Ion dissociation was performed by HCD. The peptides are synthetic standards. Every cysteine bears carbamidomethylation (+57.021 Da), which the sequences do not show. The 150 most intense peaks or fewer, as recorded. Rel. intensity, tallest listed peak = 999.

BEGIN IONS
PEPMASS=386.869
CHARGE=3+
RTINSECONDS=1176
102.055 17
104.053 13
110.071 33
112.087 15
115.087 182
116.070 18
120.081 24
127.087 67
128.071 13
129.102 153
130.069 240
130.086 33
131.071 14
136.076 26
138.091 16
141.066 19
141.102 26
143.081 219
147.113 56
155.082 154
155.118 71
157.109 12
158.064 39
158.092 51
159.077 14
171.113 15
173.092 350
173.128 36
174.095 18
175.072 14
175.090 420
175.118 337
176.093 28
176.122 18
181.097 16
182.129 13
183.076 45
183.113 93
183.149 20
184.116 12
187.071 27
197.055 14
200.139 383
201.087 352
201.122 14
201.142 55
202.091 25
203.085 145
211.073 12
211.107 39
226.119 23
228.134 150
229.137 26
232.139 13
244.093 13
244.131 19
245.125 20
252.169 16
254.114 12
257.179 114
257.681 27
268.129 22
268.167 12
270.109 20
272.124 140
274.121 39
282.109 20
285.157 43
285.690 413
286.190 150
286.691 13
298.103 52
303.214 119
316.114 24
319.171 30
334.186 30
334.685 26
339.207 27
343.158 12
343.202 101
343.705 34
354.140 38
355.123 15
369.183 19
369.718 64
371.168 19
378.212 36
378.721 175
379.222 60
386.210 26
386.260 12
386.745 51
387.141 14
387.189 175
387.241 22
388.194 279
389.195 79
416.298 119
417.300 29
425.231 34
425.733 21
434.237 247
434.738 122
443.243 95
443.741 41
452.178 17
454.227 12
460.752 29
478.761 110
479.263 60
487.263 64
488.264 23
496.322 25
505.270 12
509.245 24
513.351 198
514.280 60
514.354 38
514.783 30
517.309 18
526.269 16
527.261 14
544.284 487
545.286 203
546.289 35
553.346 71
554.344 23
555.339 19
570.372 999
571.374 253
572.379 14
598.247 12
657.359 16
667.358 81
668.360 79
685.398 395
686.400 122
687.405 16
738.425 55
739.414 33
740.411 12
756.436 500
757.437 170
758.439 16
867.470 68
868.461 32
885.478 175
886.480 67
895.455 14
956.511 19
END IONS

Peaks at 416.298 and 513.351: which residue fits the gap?
The gap amounts to 97.053; the matching residue is proline (P) at residue mass 97.053.

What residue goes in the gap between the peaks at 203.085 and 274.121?
The match is alanine (A): gap 71.036, residue mass 71.037.

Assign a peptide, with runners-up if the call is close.
1. MAAEADGPLKR (99%)

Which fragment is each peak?
E immonium at 102.055 | M immonium at 104.053 | R-NH3 immonium at 112.087 | int AA-CO at 115.087 | int GP-CO at 127.087 | int AA at 143.081 | int GP at 155.082 | y(1)-H2O at 157.109 | y(1)-NH3 at 158.092 | int AD-CO at 159.077 | int AE-CO at 173.092 | int AE-CO 13C at 174.095 | a(2) at 175.090 | y(1) at 175.118 | a(2) 13C at 176.093 | y(1) 13C at 176.122 | int AE-H2O at 183.076 | int AD at 187.071 | y(3)-NH3²⁺ at 200.139 | int AE at 201.087 | int AE 13C at 202.091 | b(2) at 203.085 | int ADG at 244.093 | int AAE-H2O at 254.114 | y(4)²⁺ at 257.179 | y(4)²⁺ 13C at 257.681 | int GPL at 268.167 | int DGP at 270.109 | int AAE at 272.124 | b(3) at 274.121 | y(5)²⁺ at 285.690 | y(5)²⁺ 13C at 286.190 | y(5)²⁺ 13C2 at 286.691 | int EAD-H2O at 298.103 | y(2) at 303.214 | int EAD at 316.114 | int AAEA at 343.158 | y(6)²⁺ at 343.202 | y(6)²⁺ 13C at 343.705 | y(7)-H2O²⁺ at 369.718 | y(7)²⁺ at 378.721 | y(7)²⁺ 13C at 379.222 | y(3) at 416.298 | y(3) 13C at 417.300 | y(8)-H2O²⁺ at 434.237 | y(8)-H2O²⁺ 13C at 434.738 | y(8)²⁺ at 443.243 | y(8)²⁺ 13C at 443.741 | y(9)²⁺ at 478.761 | y(9)²⁺ 13C at 479.263 | y(4)-NH3 at 496.322 | y(10)-H2O²⁺ at 505.270 | y(4) at 513.351 | y(10)²⁺ at 514.280 | y(4) 13C at 514.354 | y(10)²⁺ 13C at 514.783 | y(5)-NH3 at 553.346 | y(5) at 570.372 | y(5) 13C at 571.374 | y(5) 13C2 at 572.379 | y(6) at 685.398 | y(6) 13C at 686.400 | y(6) 13C2 at 687.405 | y(7)-H2O at 738.425 | y(7)-NH3 at 739.414 | y(7)-NH3 13C at 740.411 | y(7) at 756.436 | y(7) 13C at 757.437 | y(7) 13C2 at 758.439 | y(8)-H2O at 867.470 | y(8) at 885.478 | y(8) 13C at 886.480 | y(9) at 956.511

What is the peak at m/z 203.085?
m/z 203.085 represents b(2), namely the first 2 residues (MA), charge 1+.

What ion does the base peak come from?
mz=570.372; ion=y(5); description=the last 5 residues (GPLKR), charge 1+

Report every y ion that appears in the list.
y1, y2, y3, y4, y5, y6, y7, y8, y9 and y10.

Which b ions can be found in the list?
b2 and b3.